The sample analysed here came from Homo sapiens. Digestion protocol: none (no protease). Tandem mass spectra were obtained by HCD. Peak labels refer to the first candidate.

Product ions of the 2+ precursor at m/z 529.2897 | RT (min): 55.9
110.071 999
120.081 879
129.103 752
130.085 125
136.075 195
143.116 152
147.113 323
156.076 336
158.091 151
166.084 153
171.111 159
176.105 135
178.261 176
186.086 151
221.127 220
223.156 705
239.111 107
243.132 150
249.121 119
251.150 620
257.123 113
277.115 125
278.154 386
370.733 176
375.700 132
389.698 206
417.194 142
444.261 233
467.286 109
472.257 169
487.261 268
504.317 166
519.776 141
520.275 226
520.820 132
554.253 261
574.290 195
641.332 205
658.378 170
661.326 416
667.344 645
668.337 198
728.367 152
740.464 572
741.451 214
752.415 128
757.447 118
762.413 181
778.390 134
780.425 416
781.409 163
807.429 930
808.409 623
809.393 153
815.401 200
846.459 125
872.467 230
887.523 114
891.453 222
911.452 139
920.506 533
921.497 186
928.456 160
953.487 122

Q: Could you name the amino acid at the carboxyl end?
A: Lysine [K].

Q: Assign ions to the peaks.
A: {"y1": 147.113, "y2": 278.154, "y4": 504.317, "y7": 807.429, "y8": 920.506, "b2": 251.150, "b5": 554.253, "b6": 667.344, "b7": 780.425, "b8": 911.452, "y1-H2O": 129.103, "y1-NH3": 130.085, "b7-H2O": 762.413, "a2": 223.156, "precursor-H2O++": 520.275, "Imm-H": 110.071}

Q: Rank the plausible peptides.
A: HLSTDLLMK
P(correct): 99%
Other contenders: n/a

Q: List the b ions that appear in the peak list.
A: b2, b5, b6, b7 and b8.